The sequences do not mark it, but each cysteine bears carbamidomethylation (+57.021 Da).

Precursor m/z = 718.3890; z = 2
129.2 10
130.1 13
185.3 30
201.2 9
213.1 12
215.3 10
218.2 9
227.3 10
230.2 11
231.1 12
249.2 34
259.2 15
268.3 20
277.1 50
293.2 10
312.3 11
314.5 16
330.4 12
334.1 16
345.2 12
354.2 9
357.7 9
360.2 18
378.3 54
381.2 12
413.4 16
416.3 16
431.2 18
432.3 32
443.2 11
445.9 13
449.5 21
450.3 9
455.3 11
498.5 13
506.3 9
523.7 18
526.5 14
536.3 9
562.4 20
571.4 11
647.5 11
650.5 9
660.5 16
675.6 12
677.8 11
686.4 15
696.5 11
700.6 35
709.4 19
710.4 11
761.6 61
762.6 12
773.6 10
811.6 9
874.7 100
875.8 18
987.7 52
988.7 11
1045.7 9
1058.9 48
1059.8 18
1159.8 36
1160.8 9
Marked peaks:
- 218.2: y2
- 432.3: y4
- 660.5: y6
- 761.6: y7
- 874.7: y8
- 987.7: y9
- 1058.9: y10
- 1159.8: y11
- 277.1: b2
- 378.3: b3
- 562.4: b5
- 129.2: y1-H2O
- 201.2: y2-NH3
- 259.2: b2-H2O
- 360.2: b3-H2O
- 431.2: b4-H2O
- 249.2: a2
- 647.5: a6
- 709.4: precursor-H2O 2+
- 762.6: y7 M+1
- 875.8: y8 M+1
- 988.7: y9 M+1
- 1059.8: y10 M+1
- 1160.8: y11 M+1
Top candidate: M(+15.99)ETALLTLDTLAK (very strong)
Elemental formula: C62H110N14O22S
Precursor error: -0.4 ppm
Matched intensity: 56%
Backbone bonds with an ion: 8 of 12
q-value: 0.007
Organism: Deinococcus radiodurans
Cleavage: one end was not made by the enzyme
Order taken from the database: M1-E2, L8-D9, T10-L11, A12-K13

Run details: The digestion used trypsin. Precursor fragmentation: HCD. Fragment masses are of low resolution, good to about 0.5 m/z.